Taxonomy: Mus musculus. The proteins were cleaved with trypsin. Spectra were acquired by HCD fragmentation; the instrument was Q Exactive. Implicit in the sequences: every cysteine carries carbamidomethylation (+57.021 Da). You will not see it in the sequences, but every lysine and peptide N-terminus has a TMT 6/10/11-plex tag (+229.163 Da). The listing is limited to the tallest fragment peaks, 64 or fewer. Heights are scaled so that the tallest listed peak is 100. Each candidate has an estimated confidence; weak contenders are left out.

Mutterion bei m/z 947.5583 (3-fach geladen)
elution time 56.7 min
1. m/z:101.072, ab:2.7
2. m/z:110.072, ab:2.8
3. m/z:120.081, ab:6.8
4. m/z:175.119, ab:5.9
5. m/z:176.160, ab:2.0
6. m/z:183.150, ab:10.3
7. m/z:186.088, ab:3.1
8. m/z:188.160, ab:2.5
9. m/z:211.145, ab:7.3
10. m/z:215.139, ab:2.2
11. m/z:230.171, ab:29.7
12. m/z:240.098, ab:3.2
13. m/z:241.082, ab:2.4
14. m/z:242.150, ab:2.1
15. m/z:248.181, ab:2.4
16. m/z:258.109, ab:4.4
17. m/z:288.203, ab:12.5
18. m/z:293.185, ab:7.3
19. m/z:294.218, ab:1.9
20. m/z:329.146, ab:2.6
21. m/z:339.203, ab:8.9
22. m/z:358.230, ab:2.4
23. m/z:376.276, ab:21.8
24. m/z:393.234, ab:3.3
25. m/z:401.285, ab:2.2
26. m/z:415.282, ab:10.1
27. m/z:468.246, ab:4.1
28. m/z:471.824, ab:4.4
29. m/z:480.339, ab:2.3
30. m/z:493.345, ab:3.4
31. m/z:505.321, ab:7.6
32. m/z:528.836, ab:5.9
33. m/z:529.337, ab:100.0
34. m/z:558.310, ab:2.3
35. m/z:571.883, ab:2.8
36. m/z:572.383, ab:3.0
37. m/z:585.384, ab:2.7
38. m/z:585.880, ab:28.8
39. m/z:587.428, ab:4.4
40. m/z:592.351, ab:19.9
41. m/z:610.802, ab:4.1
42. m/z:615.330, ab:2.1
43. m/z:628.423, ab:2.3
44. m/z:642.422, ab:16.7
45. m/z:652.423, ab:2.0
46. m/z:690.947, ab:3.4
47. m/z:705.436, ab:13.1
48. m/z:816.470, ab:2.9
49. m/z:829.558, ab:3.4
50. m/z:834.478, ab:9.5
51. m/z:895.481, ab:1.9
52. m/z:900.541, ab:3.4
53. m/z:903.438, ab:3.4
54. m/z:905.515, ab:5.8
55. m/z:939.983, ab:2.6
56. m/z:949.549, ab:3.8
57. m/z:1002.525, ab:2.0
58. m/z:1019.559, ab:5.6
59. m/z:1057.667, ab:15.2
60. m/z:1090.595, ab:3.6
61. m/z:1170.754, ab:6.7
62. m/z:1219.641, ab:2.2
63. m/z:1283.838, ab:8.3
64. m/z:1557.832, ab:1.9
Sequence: KLELDILPLQEANAELSEK (prob. 0.99)
Modified residues: only the fixed ones
Theoretical neutral mass: 2839.6515 Da
Error: +0.5 ppm
Measured neutral mass: 2839.653 Da
Ion assignments: 101.072 (imm(Q)); 183.150 (internal LP-CO); 186.088 (internal AN); 211.145 (internal LP); 230.171 (cleaved tag); 240.098 (internal QE-H2O); 242.150 (internal LQ); 258.109 (internal QE); 294.218 (b1^2); 329.146 (internal QEA); 339.203 (internal PLQ); 376.276 (y1); 415.282 (b3^2); 468.246 (internal PLQE); 471.824 (b4^2); 505.321 (y2); 529.337 (b5^2); 585.880 (b6^2); 587.428 (b1); 592.351 (y3); 642.422 (b7^2); 690.947 (b8^2); 705.436 (y4); 816.470 (y5-H2O); 829.558 (b3); 834.478 (y5); 905.515 (y6); 1002.525 (y7-NH3); 1019.559 (y7); 1057.667 (b5); 1090.595 (y8); 1170.754 (b6); 1219.641 (y9); 1283.838 (b7); 1557.832 (y12)